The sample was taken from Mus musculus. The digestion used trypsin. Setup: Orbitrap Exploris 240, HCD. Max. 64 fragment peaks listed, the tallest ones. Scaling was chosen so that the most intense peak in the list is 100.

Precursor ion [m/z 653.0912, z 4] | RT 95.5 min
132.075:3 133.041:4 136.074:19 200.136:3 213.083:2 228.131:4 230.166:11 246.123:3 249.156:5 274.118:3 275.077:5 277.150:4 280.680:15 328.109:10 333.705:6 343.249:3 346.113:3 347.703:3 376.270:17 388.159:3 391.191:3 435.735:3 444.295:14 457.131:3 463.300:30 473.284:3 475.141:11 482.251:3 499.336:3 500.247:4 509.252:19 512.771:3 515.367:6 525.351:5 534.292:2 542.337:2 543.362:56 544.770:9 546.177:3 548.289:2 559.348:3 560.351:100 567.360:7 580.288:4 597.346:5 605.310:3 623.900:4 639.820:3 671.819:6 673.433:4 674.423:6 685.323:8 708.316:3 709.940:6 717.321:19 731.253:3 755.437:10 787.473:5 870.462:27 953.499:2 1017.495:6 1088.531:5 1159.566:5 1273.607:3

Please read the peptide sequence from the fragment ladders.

The precursor is at m/z 653.0912, its charge is 4+, and its neutral mass is 2608.336 Da.

y-ion ladder, read starting at the C-terminus, from H2O plus a proton (19.018):
y1 376.270: +357.252 = K(+229.16)
y2 463.300: +87.030 = S
y3 560.351: +97.051 = P
y4 673.433: +113.082 = L/I
y5 787.473: +114.040 = N
Last y -> MH+ (whole peptide): 1821.87 = an unassigned stretch

Stepping through the b ions from the N-terminus, beginning from a proton (1.007):
b1 343.249: +342.242 = L/I with the terminal +229.16
b2 444.295: +101.046 = T
b3 543.362: +99.067 = V
b5 755.437: +212.075 = tentatively D + P, order unknown
b6 870.462: +115.025 = D
b7 1017.495: +147.033 = M(+15.99)
b8 1088.531: +71.036 = A
b9 1159.566: +71.035 = A
b10 1273.607: +114.041 = N

From b 1273.607, y 787.473 and the neutral mass: 549.27 = an unassigned stretch

What the steps support is (+229.16)-LTV[212.075]DM(+15.99)AAN[549.27]NLPSK(+229.16); they leave the rest open. Mass does not tell L from I, so L stands for either.

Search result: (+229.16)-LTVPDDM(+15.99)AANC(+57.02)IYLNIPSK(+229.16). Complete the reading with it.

212.075: PD, 212.080 by calculation
549.27: C(+57.02)IYL, 549.262 by calculation
Peptide mass: 2608.365 Da (calculated).

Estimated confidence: very strong, 99%
Labelled peaks: 560.351 -> y3; 543.362 -> b3; 463.300 -> y2; 870.462 -> b6; 136.074 -> Y immonium; 376.270 -> y1; 280.680 -> y3++; 444.295 -> b2; 475.141 -> PDDM(+15.99) internal; 230.166 -> cleaved tag; 755.437 -> b5; 328.109 -> PDD internal; 1017.495 -> b7; 515.367 -> a3; 1159.566 -> b9; 1088.531 -> b8; 275.077 -> NC(+57.02) internal; 525.351 -> b3-H2O; 249.156 -> IY-CO internal; 787.473 -> y5; 228.131 -> LN internal; 673.433 -> y4; 133.041 -> C(cam) immonium; 277.150 -> IY internal; 246.123 -> C(+57.02)I-CO internal; 343.249 -> b1; 388.159 -> NC(+57.02)I internal; 546.177 -> PDDM(+15.99)A internal; 1273.607 -> b10; 200.136 -> LN-CO internal; 391.191 -> YLN internal; 274.118 -> C(+57.02)I internal; 346.113 -> ANC(+57.02) internal; 542.337 -> y3-H2O; 213.083 -> PD internal; 953.499 -> b7-CH4SO